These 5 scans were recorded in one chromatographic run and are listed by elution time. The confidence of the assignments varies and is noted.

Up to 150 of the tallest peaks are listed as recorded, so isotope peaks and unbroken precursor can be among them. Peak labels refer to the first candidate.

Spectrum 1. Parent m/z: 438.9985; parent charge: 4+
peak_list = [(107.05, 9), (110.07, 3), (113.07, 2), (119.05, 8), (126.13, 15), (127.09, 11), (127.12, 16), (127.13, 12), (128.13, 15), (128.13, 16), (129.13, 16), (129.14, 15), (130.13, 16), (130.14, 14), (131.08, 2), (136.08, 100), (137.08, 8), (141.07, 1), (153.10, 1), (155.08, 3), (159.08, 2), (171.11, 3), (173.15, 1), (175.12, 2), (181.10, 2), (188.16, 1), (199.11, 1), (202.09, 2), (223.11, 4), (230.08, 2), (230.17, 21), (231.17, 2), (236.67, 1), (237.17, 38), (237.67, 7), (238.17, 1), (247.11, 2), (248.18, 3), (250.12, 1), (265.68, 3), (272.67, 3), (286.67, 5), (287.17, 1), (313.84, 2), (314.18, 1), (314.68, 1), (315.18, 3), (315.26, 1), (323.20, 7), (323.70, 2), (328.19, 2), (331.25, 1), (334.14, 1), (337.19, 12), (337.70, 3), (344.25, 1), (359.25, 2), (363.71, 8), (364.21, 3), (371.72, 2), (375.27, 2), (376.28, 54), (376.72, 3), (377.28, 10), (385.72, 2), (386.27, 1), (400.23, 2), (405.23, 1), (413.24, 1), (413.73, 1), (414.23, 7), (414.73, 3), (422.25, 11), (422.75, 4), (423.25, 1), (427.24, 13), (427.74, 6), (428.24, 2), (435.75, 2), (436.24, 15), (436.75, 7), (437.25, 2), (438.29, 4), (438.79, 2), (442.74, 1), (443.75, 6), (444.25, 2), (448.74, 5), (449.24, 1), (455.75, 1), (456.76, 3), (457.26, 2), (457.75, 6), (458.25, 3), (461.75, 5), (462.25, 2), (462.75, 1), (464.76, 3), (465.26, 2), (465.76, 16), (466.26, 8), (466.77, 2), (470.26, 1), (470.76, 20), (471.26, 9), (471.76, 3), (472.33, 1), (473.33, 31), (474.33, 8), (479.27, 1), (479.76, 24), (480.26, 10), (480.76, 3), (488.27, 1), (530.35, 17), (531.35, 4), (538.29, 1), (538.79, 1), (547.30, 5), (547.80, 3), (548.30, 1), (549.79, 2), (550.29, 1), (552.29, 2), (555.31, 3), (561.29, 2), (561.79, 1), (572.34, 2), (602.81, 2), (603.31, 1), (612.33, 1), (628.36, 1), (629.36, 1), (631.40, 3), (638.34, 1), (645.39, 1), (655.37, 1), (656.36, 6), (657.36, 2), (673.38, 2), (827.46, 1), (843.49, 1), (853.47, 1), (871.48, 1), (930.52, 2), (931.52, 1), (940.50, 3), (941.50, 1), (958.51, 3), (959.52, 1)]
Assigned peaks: 376.28: y1, 473.33: y2, 237.17: y2²⁺, 530.35: y3, 265.68: y3²⁺, 631.40: y4, 386.27: b1, 572.34: b3, 286.67: b3²⁺, 673.38: b4, 337.19: b4²⁺, 385.72: b5²⁺, 871.48: b6, 436.24: b6²⁺, 958.51: b7, 479.76: b7²⁺, 561.29: b8²⁺, 359.25: y1-NH3, 555.31: b3-NH3, 655.37: b4-H2O, 656.36: b4-NH3, 328.19: b4-H2O²⁺, 376.72: b5-H2O²⁺, 853.47: b6-H2O, 427.24: b6-H2O²⁺, 940.50: b7-H2O, 470.76: b7-H2O²⁺, 552.29: b8-H2O²⁺, 602.81: b9-H2O²⁺, 645.39: a4, 843.49: a6, 930.52: a7, 127.09: int. GP-CO, 131.08: int. TG-CO, 141.07: int. TG-H2O, 155.08: int. GP, 159.08: int. TG, 171.11: int. TP-CO, 181.10: int. TP-H2O, 199.11: int. TP, 136.08: imm. Y, 230.17: tag ion, 126.13: reporter, 127.12: reporter, 127.13: reporter, 128.13: reporter, 128.13: reporter, 129.13: reporter, 129.14: reporter, 130.13: reporter, 130.14: reporter, 137.08: imm. Y iso1, 231.17: tag ion iso1, 237.67: y2²⁺ iso1, 238.17: y2²⁺ iso2, 287.17: b3²⁺ iso1, 337.70: b4²⁺ iso1, 377.28: y1 iso1, 427.74: b6-H2O²⁺ iso1, 428.24: b6-H2O²⁺ iso2, 436.75: b6²⁺ iso1, 437.25: b6²⁺ iso2, 471.26: b7-H2O²⁺ iso1, 471.76: b7-H2O²⁺ iso2, 474.33: y2 iso1, 480.26: b7²⁺ iso1, 480.76: b7²⁺ iso2, 531.35: y3 iso1, 561.79: b8²⁺ iso1, 603.31: b9-H2O²⁺ iso1, 657.36: b4-NH3 iso1, 931.52: a7 iso1, 941.50: b7-H2O iso1, 959.52: b7 iso1
Candidate: (tmt)-RGETPTSYTGPK(tmt) as its M+1 isotope, high, 99%
Monoisotopic mass: 1750.9619 Da | Organism: Homo sapiens | Observed mass: 1751.965 Da (M+1 peak)

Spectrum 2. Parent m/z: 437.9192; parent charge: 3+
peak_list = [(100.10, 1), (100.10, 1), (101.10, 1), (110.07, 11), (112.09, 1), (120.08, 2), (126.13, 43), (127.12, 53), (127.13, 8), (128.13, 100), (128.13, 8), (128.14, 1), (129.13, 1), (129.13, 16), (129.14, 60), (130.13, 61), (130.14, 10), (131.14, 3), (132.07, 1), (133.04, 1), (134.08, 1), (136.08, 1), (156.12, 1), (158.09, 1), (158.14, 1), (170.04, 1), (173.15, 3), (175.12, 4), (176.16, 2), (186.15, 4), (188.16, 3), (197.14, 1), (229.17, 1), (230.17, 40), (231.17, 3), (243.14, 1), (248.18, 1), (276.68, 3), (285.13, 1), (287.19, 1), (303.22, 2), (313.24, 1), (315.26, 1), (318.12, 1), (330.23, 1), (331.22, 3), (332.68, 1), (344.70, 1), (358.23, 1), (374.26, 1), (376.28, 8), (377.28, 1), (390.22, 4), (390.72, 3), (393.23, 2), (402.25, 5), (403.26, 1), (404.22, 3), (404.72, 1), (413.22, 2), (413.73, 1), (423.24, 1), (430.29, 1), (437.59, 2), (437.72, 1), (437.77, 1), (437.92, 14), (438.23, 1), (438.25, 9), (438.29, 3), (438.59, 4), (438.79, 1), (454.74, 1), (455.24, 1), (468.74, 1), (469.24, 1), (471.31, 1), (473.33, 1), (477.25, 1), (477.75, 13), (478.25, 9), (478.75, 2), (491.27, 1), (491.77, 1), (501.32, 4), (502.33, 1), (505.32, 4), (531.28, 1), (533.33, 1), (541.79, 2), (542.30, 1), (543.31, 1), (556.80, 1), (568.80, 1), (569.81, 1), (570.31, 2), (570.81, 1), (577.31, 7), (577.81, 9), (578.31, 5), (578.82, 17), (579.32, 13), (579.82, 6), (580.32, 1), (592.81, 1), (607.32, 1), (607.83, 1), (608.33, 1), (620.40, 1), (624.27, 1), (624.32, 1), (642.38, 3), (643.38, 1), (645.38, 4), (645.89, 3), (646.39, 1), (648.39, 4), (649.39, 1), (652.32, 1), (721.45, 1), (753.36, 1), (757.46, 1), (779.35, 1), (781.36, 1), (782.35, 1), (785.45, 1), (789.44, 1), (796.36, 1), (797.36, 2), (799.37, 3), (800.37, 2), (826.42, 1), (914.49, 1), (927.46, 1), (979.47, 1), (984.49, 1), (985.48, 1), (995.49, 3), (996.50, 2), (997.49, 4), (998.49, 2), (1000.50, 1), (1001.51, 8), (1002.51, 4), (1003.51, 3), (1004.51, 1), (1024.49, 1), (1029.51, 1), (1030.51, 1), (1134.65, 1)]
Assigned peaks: none
Candidate: no reliable match
Observed mass: 1310.736 Da

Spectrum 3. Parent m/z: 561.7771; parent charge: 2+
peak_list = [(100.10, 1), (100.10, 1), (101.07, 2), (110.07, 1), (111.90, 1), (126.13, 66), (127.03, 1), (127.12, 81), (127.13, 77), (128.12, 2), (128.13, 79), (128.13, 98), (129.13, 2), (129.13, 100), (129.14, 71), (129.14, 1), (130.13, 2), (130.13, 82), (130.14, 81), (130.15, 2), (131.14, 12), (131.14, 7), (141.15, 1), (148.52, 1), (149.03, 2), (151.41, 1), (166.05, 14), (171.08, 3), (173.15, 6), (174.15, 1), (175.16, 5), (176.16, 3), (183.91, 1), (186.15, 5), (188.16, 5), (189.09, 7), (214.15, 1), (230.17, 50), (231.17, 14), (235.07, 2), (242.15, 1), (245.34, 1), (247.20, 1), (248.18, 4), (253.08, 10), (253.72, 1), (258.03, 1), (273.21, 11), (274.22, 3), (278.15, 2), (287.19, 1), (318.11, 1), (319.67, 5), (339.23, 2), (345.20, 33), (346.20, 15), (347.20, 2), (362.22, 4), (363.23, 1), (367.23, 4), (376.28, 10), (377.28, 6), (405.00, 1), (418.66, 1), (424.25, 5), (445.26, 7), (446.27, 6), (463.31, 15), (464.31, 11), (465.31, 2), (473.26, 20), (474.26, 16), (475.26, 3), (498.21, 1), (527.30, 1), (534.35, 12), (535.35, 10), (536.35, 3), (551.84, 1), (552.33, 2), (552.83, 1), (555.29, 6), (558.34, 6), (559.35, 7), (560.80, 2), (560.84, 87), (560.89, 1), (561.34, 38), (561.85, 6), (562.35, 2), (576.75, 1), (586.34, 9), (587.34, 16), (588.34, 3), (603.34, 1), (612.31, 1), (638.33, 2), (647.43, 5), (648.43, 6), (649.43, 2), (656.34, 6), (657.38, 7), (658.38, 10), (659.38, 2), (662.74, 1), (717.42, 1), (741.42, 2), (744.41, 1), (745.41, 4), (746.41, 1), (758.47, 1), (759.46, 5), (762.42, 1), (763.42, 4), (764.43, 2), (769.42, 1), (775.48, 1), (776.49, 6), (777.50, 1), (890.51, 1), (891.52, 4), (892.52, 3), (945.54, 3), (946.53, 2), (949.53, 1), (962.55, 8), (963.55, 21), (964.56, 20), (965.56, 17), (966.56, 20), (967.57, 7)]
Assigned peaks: 166.05: y1, 253.08: y2, 367.23: b1, 424.25: b2, 555.29: b3, 656.34: b4, 769.42: b5, 189.09: y2-CH4SO, 235.07: y2-H2O, 638.33: b4-H2O, 319.67: b4-H2O²⁺, 339.23: a1, 527.30: a3, 741.42: a5, 110.07: imm. H, 230.17: tag ion, 126.13: reporter, 127.12: reporter, 127.13: reporter, 128.12: reporter, 128.13: reporter, 128.13: reporter, 129.13: reporter, 129.13: reporter, 129.14: reporter, 129.14: reporter, 130.13: reporter, 130.13: reporter, 130.14: reporter, 130.15: reporter, 131.14: reporter, 131.14: reporter, 231.17: tag ion iso1
Candidate: (tmt)-HGMTLTSM(ox), fairly high, 90%
Monoisotopic mass: 1121.5412 Da | Organism: Homo sapiens | Observed mass: 1121.540 Da

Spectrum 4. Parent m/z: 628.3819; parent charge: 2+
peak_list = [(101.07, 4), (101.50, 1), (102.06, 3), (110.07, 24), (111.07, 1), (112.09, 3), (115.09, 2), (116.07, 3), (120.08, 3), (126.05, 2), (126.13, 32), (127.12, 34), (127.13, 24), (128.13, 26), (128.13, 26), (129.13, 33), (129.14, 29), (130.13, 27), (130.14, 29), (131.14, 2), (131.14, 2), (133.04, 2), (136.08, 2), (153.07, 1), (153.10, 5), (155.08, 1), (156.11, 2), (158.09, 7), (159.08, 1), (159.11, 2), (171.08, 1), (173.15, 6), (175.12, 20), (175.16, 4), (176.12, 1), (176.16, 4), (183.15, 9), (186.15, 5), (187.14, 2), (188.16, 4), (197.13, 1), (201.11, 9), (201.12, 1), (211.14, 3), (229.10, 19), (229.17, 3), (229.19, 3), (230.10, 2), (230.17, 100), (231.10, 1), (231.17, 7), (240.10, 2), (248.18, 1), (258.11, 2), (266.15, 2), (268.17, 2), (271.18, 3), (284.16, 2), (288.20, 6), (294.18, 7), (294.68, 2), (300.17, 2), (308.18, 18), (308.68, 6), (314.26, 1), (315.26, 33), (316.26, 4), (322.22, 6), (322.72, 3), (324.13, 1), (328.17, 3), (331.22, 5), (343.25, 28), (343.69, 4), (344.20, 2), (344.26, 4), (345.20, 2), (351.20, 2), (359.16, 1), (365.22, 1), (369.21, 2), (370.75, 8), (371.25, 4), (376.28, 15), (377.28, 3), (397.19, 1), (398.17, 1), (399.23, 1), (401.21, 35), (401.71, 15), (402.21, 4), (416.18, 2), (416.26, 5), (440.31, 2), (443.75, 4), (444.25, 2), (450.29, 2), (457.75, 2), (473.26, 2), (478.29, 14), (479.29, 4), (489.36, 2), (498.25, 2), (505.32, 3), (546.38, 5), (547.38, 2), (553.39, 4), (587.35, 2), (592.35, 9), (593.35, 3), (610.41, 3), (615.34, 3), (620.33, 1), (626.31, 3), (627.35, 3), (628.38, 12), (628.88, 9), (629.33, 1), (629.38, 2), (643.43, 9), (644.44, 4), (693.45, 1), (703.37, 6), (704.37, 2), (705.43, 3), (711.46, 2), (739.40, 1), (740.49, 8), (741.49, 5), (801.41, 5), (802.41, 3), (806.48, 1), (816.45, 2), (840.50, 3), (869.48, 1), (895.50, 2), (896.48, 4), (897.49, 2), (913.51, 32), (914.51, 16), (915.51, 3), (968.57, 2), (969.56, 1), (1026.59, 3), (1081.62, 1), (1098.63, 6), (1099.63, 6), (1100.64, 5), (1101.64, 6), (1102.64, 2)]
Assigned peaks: 175.12: y1, 288.20: y2, 416.26: y3, 703.37: y6, 816.45: y7, 913.51: y8, 343.25: b1, 440.31: b2, 553.39: b3, 610.41: b4, 711.46: b5, 840.50: b6, 968.57: b7, 158.09: y1-NH3, 271.18: y2-NH3, 399.23: y3-NH3, 895.50: y8-H2O, 896.48: y8-NH3, 693.45: b5-H2O, 315.26: a1, 628.38: precursor²⁺, 268.17: int. PIG, 359.16: int. TQ(deam)Q, 369.21: int. PIGT, 416.18: int. GTQ(deam)Q, 498.25: int. PIGTQ(deam), 626.31: int. PIGTQ(deam)Q, 101.07: imm. Q, 112.09: imm. R-NH3, 230.17: tag ion, 126.13: reporter, 127.12: reporter, 127.13: reporter, 128.13: reporter, 128.13: reporter, 129.13: reporter, 129.14: reporter, 130.13: reporter, 130.14: reporter, 131.14: reporter, 131.14: reporter, 176.12: y1 iso1, 231.17: tag ion iso1, 316.26: a1 iso1, 344.26: b1 iso1, 628.88: precursor²⁺ iso1, 629.38: precursor²⁺ iso2, 704.37: y6 iso1, 897.49: y8-NH3 iso1, 914.51: y8 iso1, 915.51: y8 iso2, 969.56: b7 iso1
Candidate: (tmt)-LPIGTQ(deam)QIR, high, 99%
Monoisotopic mass: 1254.7499 Da | Organism: Homo sapiens | Observed mass: 1254.749 Da

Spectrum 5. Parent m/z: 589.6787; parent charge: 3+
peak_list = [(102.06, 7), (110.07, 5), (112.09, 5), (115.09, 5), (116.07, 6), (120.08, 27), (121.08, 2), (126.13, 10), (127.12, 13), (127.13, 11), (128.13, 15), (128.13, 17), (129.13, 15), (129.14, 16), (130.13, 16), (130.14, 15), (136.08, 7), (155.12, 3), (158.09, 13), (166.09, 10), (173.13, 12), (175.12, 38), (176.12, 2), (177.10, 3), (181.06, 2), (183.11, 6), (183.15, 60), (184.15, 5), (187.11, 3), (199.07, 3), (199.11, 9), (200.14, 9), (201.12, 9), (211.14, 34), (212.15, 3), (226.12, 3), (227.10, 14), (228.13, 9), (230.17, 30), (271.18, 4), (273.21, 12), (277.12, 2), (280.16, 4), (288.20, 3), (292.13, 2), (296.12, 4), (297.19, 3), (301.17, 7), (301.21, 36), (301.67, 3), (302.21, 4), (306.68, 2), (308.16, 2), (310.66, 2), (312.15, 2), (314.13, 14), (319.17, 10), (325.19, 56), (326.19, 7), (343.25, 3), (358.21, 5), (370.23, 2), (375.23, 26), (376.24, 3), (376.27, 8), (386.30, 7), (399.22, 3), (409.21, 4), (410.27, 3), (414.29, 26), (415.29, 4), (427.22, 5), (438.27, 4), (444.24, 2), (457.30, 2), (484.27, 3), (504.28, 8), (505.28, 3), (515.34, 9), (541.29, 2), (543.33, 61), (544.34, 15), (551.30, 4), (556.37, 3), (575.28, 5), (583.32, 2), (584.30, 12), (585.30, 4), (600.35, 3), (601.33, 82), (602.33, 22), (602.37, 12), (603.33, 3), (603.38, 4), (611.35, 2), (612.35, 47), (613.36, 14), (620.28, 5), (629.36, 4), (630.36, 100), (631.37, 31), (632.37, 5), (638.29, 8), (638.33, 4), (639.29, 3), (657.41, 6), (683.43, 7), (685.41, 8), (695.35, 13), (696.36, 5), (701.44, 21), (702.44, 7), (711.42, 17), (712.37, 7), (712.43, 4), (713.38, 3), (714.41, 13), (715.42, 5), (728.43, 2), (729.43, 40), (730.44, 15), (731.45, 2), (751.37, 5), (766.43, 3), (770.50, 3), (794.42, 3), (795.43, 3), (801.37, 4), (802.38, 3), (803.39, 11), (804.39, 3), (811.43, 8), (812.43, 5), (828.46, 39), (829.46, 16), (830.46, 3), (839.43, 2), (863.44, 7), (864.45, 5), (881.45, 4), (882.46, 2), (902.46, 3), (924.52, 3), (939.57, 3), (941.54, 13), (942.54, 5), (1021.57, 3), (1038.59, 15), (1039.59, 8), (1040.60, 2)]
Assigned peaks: 175.12: y1, 288.20: y2, 375.23: y3, 504.28: y4, 601.33: y5, 301.17: y5²⁺, 714.41: y6, 828.46: y7, 941.54: y8, 1038.59: y9, 301.21: b1, 414.29: b2, 543.33: b3, 630.36: b4, 729.43: b5, 939.57: b7, 158.09: y1-NH3, 271.18: y2-NH3, 358.21: y3-NH3, 583.32: y5-H2O, 584.30: y5-NH3, 811.43: y7-NH3, 924.52: y8-NH3, 1021.57: y9-NH3, 612.35: b4-H2O, 711.42: b5-H2O, 273.21: a1, 386.30: a2, 515.34: a3, 602.37: a4, 701.44: a5, 173.13: int. SL-CO, 183.11: int. SL-H2O, 183.15: int. PL-CO, 187.11: int. SV, 199.11: int. PE-CO, 200.14: int. LN-CO, 201.12: int. SL, 211.14: int. PL, 227.10: int. PE, 228.13: int. LN, 296.12: int. PES-H2O, 314.13: int. PES, 325.19: int. PLN, 427.22: int. LPES, 438.27: int. PLNL, 102.06: imm. E, 112.09: imm. R-NH3, 230.17: tag ion, 126.13: reporter, 127.12: reporter, 127.13: reporter, 128.13: reporter, 128.13: reporter, 129.13: reporter, 129.14: reporter, 130.13: reporter, 130.14: reporter, 176.12: y1 iso1, 184.15: int. PL-CO iso1, 212.15: int. PL iso1, 301.67: y5²⁺ iso1, 302.21: b1 iso1, 326.19: int. PLN iso1, 376.24: y3 iso1, 415.29: b2 iso1, 505.28: y4 iso1, 544.34: b3 iso1, 585.30: y5-NH3 iso1, 602.33: y5 iso1, 603.33: y5 iso2, 603.38: a4 iso1, 613.36: b4-H2O iso1, 631.37: b4 iso1, 632.37: b4 iso2, 702.44: a5 iso1, 712.43: b5-H2O iso1, 715.42: y6 iso1, 730.44: b5 iso1, 731.45: b5 iso2, 812.43: y7-NH3 iso1, 829.46: y7 iso1, 830.46: y7 iso2, 942.54: y8 iso1, 1039.59: y9 iso1, 1040.60: y9 iso2
Candidate: (tmt)-ALESVPLNLPESLR, high, 99%
Monoisotopic mass: 1766.0141 Da | Organism: Homo sapiens | Observed mass: 1766.014 Da

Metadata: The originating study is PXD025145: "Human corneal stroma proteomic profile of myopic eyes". Biological source: Homo sapiens. Cross-sectional case-control study comparing the corneal stroma proteome of eyes with low versus high myopia, using lenticules removed during small incision lenticule extraction surgery. Nine eyes per group were pooled into three mixtures per group, labelled with TMT and analysed together in one multiplex split into fractions; key proteins were validated by PRM. The digesting enzyme was trypsin. Instrument used: Q Exactive. Fragmentation used: HCD.